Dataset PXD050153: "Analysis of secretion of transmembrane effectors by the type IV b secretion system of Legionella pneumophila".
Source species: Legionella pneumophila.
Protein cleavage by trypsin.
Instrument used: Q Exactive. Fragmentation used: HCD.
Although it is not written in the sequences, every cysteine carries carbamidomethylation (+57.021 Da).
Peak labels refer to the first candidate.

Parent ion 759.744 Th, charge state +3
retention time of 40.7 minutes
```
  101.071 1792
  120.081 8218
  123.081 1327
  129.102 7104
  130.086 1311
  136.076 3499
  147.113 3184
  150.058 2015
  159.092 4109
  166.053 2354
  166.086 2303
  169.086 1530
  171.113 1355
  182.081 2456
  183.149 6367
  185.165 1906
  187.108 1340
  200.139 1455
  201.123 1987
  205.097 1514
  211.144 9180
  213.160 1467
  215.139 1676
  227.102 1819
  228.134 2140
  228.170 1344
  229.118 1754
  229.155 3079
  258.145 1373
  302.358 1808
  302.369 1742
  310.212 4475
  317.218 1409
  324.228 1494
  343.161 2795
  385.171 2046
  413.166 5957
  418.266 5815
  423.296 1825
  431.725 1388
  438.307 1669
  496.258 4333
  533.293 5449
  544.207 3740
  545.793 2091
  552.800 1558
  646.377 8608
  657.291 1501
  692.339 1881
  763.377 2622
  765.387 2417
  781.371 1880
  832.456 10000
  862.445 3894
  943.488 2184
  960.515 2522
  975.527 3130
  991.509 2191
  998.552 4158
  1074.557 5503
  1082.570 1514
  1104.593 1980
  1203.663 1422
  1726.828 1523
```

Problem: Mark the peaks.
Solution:
* 101.071 = imm Q
* 129.102 = y1-18
* 130.086 = y1-17
* 147.113 = y1
* 159.092 = imm W
* 171.113 = int(GL)
* 183.149 = a2
* 185.165 = int(LV-28)
* 201.123 = y4-17^2
* 211.144 = b2
* 213.160 = int(LV)
* 227.102 = int(PE)
* 228.170 = int(VK)
* 229.118 = int(ID)
* 258.145 = y5-18^2
* 310.212 = int(PLV)
* 317.218 = y3
* 324.228 = b3
* 418.266 = y4
* 423.296 = b4
* 438.307 = int(PLVK)
* 533.293 = y5
* 552.800 = b10^2
* 646.377 = y6
* 832.456 = y7
* 943.488 = y8-17
* 960.515 = y8
* 1074.557 = y9
* 1082.570 = y19^2
* 1104.593 = b10
* 1203.663 = b11
* 1726.828 = y15

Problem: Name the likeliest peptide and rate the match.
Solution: IPLVKPEPN[Deamidated]DVNQWIDTGLK
Conf.: fairly confident
Alternatives: none close

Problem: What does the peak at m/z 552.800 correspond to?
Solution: The signal at m/z 552.800 is annotated b10^2: the first 10 residues (IPLVKPEPND), charge 2+.

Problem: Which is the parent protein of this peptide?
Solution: TolC family outer membrane protein (JBK99_12875, A0A378KD96), residues 225 to 244 (shared; other genes: 4).

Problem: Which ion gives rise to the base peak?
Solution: Ion y7 is the peak at m/z 832.456: the last 7 residues (WIDTGLK), charge 1+.

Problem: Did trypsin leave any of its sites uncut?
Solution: None.